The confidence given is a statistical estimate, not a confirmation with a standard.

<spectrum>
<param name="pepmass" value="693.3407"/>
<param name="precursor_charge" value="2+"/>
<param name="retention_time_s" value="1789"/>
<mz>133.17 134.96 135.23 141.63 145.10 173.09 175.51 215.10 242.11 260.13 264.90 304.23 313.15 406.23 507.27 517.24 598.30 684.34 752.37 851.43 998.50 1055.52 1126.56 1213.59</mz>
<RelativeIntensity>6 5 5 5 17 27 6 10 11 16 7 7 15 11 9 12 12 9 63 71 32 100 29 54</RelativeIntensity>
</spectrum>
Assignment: TASAGFVNMTATSK (very high)
PTMs: none
Chemical formula: C58H96N16O21S
Calculated mass: 1384.6657 Da
Error: +0.9 ppm
Intensity explained: 89%
Bonds covered: 7 of 13
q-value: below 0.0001
Source protein: 3-oxoacyl-[acyl-carrier-protein] synthase 2 (fabF2, A0A0D8FRM2)
Protein positions: 191-204
Taxon: Ferrimicrobium acidiphilum
Precursor neutral mass: 1384.667 Da
Annotation:
ion	m/z
a2	145.10
b2	173.09
b3-18	242.11
b3	260.13
b4-18	313.15
y4	406.23
b6-18	517.24
y12-18^2	598.30
prec-18^2	684.34
y7	752.37
y8	851.43
y9	998.50
y10	1055.52
y11	1126.56
y12	1213.59

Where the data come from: Derived from Ferrimicrobium acidiphilum DSM 19497. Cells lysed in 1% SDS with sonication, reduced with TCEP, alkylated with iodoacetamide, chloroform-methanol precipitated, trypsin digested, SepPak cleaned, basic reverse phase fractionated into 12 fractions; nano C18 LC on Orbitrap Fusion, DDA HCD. Recorded for this sample: strain: DSM 19497; material: cells. Protease for the digest: trypsin. Spectra from Orbitrap Fusion, fragmentation method HCD.